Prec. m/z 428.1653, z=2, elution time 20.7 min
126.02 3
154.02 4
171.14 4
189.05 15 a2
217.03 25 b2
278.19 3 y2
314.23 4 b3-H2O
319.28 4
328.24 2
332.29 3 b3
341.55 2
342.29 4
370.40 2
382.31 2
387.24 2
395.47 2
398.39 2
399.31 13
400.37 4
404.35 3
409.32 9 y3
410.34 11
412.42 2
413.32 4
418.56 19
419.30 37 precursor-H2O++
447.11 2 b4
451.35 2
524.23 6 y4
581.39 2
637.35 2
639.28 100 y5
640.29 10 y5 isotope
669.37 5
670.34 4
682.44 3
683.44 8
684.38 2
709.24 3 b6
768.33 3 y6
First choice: SEDDMMK (0.99)
Precursor mass error: +1.2 ppm
Bonds covered: 6 of 6
Protein's organism: Clostridioides difficile
Neutral mass: 854.316 Da
Order not fixed by the main ion series: none

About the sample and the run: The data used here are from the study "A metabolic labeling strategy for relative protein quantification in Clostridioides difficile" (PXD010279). The biological source of the sample is Clostridioides difficile 630. Conditions of this sample: strain: 630Δerm; material: cells; extract: cytosolic protein fraction; medium: brain heart infusion (BHI) complex medium; time: late exponential phase; internal standard: 15N-labelled cells grown on 15N-CDCM. Proteolytic enzyme: trypsin. Fragmentation was carried out by CID, with LTQ Orbitrap Velos as the instrument. Fragment m/z values are accurate only to about 0.5.